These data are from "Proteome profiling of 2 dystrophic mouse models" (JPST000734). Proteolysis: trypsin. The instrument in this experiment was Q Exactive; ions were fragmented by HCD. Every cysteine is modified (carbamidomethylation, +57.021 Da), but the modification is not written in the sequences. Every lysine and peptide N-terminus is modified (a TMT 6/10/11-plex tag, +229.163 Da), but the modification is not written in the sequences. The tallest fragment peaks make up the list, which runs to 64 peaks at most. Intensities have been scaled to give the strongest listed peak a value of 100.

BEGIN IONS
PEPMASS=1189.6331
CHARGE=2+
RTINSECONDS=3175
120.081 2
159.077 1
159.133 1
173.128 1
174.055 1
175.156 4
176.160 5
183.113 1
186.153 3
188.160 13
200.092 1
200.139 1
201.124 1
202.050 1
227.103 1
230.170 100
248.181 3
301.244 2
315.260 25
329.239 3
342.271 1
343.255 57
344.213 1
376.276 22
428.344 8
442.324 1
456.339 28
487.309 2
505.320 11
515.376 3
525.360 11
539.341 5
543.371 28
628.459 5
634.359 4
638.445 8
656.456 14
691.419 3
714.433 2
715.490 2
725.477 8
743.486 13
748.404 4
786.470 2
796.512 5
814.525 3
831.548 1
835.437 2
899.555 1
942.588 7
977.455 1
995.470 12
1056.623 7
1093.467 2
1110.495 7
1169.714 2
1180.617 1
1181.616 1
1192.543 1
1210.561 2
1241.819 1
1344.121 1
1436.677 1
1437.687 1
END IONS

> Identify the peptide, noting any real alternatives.
1) LISLSAQNLVDCSNEEK (prob. 99%)

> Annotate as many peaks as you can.
159.077 = int. SA, 173.128 = int. IS-CO, 183.113 = int. IS-H2O, 201.124 = int. IS, 230.170 = cleaved tag, 315.260 = a1, 343.255 = b1, 376.276 = y1, 428.344 = a2, 456.339 = b2, 487.309 = y2-H2O, 505.320 = y2, 515.376 = a3, 525.360 = b3-H2O, 543.371 = b3, 628.459 = a4, 634.359 = y3, 638.445 = b4-H2O, 656.456 = b4, 715.490 = a5, 725.477 = b5-H2O, 743.486 = b5, 748.404 = y4, 796.512 = b6-H2O, 814.525 = b6, 835.437 = y5, 942.588 = b7, 977.455 = y6-H2O, 995.470 = y6, 1056.623 = b8, 1093.467 = y7-NH3, 1110.495 = y7, 1169.714 = b9, 1192.543 = y8-NH3

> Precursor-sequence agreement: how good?
By calculation the m/z is 1189.6355, which means an error of -2.0 ppm.

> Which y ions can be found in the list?
y1, y2, y3, y4, y5, y6 and y7.

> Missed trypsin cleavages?
None were missed.

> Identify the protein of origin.
Cathepsin S (Ctss, O70370), residues 167 to 183.